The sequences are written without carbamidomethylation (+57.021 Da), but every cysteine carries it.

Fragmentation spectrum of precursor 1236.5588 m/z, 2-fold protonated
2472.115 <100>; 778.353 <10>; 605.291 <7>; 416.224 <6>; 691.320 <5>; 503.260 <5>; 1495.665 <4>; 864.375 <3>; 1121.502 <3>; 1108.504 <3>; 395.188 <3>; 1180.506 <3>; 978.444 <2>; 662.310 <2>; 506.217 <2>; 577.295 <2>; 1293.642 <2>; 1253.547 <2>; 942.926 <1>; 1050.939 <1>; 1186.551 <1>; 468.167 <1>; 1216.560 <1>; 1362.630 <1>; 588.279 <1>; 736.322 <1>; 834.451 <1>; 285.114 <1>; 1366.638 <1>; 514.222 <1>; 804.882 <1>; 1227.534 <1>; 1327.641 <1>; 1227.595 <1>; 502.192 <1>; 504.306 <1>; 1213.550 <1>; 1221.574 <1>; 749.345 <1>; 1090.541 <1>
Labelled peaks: y4 at 416.224 | y5 +S at 503.260 | y7 +GM at 691.320 | y8 +S at 778.353 | y11 +CLE at 1180.506 | y14 +MLA at 1495.665 | y15++ +I at 804.882 | y21++ at 1121.502 | b4 at 506.217 | b5 +V at 605.291 | b6 +G at 662.310 | b7 +S at 749.345 | b8 +D at 864.375 | b10 +IM at 1108.504 | b11 +L at 1221.574 | a5 at 577.295 | prec-H2O++ at 1227.534 | prec at 2472.115
Shortlist:
1. TEFQVGSDIMLACLESGMSPSGR - 0.99
PTMs: only the fixed ones
Theoretical neutral mass: 2471.1131 Da
Precursor mass error: -4.1 ppm
Share of listed intensity explained: 84%
Backbone bonds with an ion: 14 of 22
Measured neutral mass: 2471.103 Da

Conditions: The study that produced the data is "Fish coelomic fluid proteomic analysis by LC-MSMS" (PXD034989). Enzyme used for proteolysis: trypsin. The peptides were measured on timsTOF Pro.